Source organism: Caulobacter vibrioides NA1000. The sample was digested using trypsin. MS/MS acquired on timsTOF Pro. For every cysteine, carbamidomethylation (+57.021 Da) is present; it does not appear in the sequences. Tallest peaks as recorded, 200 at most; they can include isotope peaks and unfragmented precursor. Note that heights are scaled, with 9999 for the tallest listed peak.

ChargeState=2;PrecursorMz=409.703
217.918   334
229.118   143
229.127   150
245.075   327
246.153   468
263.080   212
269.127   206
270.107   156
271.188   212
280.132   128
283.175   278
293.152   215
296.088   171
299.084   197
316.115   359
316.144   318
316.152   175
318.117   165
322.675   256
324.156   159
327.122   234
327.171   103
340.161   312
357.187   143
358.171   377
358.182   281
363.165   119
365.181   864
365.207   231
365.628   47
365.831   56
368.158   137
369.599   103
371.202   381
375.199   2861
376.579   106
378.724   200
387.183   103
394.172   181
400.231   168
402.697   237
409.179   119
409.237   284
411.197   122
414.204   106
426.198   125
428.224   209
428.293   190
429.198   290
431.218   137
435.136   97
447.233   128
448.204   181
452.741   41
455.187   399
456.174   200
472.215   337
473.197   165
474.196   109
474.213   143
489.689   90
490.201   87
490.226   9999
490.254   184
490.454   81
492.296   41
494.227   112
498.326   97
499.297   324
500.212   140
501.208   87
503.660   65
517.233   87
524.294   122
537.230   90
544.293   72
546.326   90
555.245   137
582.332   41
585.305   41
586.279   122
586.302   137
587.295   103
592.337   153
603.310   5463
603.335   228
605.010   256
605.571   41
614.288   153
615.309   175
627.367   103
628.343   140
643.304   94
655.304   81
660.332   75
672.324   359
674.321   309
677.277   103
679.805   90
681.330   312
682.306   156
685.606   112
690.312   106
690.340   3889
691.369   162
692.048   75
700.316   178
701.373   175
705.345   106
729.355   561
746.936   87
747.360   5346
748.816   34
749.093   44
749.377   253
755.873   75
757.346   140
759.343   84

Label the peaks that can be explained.
int(LD) 229.118 | y2-NH3 229.127 | int(DE) 245.075 | y2 246.153 | y5-H2O^2 293.152 | int(DEA) 316.115 | int(SLD) 316.152 | y3-H2O 357.187 | y3-NH3 358.171 | y7-H2O^2 365.181 | y3 375.199 | b5-H2O 426.198 | int(LDEA) 429.198 | y4-H2O 472.215 | y4-NH3 473.197 | y4-NH3 13C 474.196 | y4 490.226 | b6-H2O 555.245 | y5-H2O 585.305 | y5-NH3 586.279 | y5 603.310 | y6-H2O 672.324 | y6 690.340 | y7-H2O 729.355 | y7 747.360

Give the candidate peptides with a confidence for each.
AGSLDEAR [secure]

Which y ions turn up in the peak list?
y2, y3, y4, y5, y6 and y7.

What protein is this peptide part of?
Nucleoside triphosphate pyrophosphatase (CC_0002, Q9AC58), residues 89 to 96.